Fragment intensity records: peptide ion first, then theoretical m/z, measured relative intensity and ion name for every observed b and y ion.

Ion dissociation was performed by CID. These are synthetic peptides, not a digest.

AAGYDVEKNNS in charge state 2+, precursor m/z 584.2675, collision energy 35
[200.103,26] [b3]
[220.093,53] [y2]
[334.136,53] [y3]
[363.166,105] [b4]
[403.188,53] [y7 2+]
[462.231,263] [y4]
[474.725,53] [b9 2+]
[478.193,184] [b5]
[513.230,263] [y9 2+]
[531.746,999] [b10 2+]
[591.273,158] [y5]
[690.342,184] [y6]
[706.304,105] [b7]
[805.369,237] [y7]
[834.399,53] [b8]
[948.442,53] [b9]
[968.432,53] [y8]
[1025.453,26] [y9]

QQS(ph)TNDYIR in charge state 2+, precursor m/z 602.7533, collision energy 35
[175.119,330] [y1]
[257.124,120] [b2]
[283.650,30] [y4 2+]
[288.203,779] [y2]
[391.196,20] [y6 2+]
[424.123,80] [b3]
[451.266,999] [y3]
[474.695,300] [y7 2+]
[525.170,130] [b4]
[538.724,280] [y8 2+]
[566.293,539] [y4]
[639.213,200] [b5]
[680.336,709] [y5]
[754.240,110] [b6]
[781.384,220] [y6]
[917.304,20] [b7]
[948.382,480] [y7]
[1030.388,100] [b8]

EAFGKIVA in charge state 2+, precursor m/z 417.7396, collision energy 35
[189.123,250] [y2]
[201.087,180] [b2]
[244.166,28] [y5 2+]
[267.140,28] [b5 2+]
[302.207,194] [y3]
[317.700,694] [y6 2+]
[323.682,28] [b6 2+]
[348.155,83] [b3]
[373.216,999] [b7 2+]
[430.302,111] [y4]
[487.324,333] [y5]
[533.272,69] [b5]
[634.392,291] [y6]
[646.356,55] [b6]
[745.424,222] [b7]

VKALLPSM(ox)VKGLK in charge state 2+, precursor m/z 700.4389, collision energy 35
[228.171,40] [b2]
[299.208,30] [b3]
[317.218,30] [y3]
[412.292,60] [b4]
[438.255,20] [y8 2+]
[445.313,20] [y4]
[494.797,20] [y9 2+]
[525.376,330] [b5]
[544.382,20] [y5]
[551.339,10] [y10 2+]
[570.844,20] [b11 2+]
[586.857,210] [y11 2+]
[622.429,20] [b6]
[627.386,100] [b12 2+]
[650.905,70] [y12 2+]
[691.417,240] [y6]
[778.449,20] [y7]
[875.502,999] [y8]
[955.565,20] [b9]
[988.586,240] [y9]
[1083.659,50] [b10]
[1101.670,100] [y10]
[1172.707,160] [y11]
[1253.765,30] [b12]